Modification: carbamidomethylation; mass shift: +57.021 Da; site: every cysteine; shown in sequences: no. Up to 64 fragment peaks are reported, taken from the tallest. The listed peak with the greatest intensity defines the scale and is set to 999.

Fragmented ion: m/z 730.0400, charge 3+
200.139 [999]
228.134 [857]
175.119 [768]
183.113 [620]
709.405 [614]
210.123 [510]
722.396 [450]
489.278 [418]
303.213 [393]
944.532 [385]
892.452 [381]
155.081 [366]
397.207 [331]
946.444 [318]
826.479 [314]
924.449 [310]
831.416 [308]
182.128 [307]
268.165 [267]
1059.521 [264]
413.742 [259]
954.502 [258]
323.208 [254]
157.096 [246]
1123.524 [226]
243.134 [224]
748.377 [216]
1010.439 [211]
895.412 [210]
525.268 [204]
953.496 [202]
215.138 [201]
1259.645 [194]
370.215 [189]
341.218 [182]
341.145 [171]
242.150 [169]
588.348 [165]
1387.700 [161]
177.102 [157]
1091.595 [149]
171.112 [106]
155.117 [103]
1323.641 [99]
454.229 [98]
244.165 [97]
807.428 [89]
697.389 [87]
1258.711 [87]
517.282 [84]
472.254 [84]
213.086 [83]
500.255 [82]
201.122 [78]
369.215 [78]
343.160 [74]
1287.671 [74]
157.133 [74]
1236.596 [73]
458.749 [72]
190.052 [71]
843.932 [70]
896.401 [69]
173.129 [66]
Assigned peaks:
m/z 175.119: y1
m/z 303.213: y2
m/z 489.278: y4
m/z 588.348: y5
m/z 748.377: y6
m/z 895.412: y7
m/z 1010.439: y8
m/z 1123.524: y9
m/z 1236.596: y10
m/z 1323.641: y11
m/z 924.449: y16++
m/z 228.134: b2
m/z 341.218: b3
m/z 472.254: y4-NH3
m/z 831.416: y7-CH4SO
m/z 946.444: y8-CH4SO
m/z 1059.521: y9-CH4SO
m/z 1259.645: y11-CH4SO
m/z 1387.700: y12-CH4SO
m/z 892.452: y16-CH4SO++
m/z 210.123: b2-H2O
m/z 323.208: b3-H2O
m/z 200.139: a2
m/z 268.165: int IPG
m/z 397.207: int PGLE
m/z 525.268: int PGLEQ
Match: QVIPGLEQSLLDM(+15.99)CVGEKR (confident, 99%)
PTMs: oxidation on M13
Molecular formula: C92H158N26O31S2
Monoisotopic mass: 2187.1028 Da
Explained intensity: 55%
Bonds covered: 12 of 18
Protein match: Peptidyl-prolyl cis-trans isomerase FKBP11 (FKBP11, Q9NYL4)
Species: Homo sapiens
Precursor neutral mass: 2187.098 Da

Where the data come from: Source species: Homo sapiens. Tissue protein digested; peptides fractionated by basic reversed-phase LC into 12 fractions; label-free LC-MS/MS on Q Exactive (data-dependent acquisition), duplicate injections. Sample details: material: lung tissue; clinical group: lung squamous cell carcinoma tumor; method: label-free LC-MS/MS, Q Exactive, basic reversed-phase fractionation; fraction: bRPLC fraction 06. Peptides were generated by digestion with trypsin. Method used for fragmentation: HCD.